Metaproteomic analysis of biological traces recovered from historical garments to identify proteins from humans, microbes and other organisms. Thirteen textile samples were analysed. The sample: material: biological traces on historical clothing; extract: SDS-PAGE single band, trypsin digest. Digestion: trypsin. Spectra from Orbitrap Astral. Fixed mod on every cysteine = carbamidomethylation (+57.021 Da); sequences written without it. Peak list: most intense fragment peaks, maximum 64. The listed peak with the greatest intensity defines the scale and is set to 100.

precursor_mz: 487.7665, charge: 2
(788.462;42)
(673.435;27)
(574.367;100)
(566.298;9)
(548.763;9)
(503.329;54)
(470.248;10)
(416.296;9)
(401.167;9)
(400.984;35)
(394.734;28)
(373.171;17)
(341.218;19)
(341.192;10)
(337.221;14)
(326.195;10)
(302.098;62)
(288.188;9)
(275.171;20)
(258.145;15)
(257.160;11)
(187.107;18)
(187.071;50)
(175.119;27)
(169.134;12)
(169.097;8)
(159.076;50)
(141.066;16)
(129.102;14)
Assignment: GEDVASLKR (0.99)
Modifications: none
Mass error: -0.8 ppm
Explained intensity: 71%
Bonds covered: 6 of 8
Specificity: one end was not made by the enzyme
Order not shown by the fragments: G1-E2, L7-K8
Peak labels: 574.367 is y5; 302.098 is b3; 503.329 is y4; 187.071 is b2; 159.076 is a2; 788.462 is y7; 394.734 is y7++; 175.119 is y1; 673.435 is y6; 373.171 is a4; 258.145 is internal VAS; 337.221 is y6++; 416.296 is y3; 401.167 is b4